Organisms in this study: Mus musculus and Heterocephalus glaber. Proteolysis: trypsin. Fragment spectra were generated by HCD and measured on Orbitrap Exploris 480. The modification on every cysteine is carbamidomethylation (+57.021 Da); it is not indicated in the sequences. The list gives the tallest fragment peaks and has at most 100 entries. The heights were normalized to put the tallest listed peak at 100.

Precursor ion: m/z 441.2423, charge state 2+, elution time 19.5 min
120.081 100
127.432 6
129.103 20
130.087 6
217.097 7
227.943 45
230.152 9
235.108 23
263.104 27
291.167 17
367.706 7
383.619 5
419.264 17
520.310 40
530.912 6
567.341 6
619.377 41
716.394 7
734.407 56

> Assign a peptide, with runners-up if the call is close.
#1 FDVTKGSK (confident, 99%)

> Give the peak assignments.
120.081: immonium F
734.407: y7
619.377: y6
520.310: y5
263.104: b2
235.108: a2
129.103: y1-18
291.167: y3
419.264: y4
230.152: internal-TK
367.706: y7^2+
716.394: y7-18
130.087: y1-17

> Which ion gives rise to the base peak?
Peak m/z 120.081 -> immonium F: the immonium ion of phenylalanine.

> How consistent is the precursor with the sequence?
From the calculated m/z, 441.2400, an error of +5.2 ppm follows.

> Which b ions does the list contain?
b2.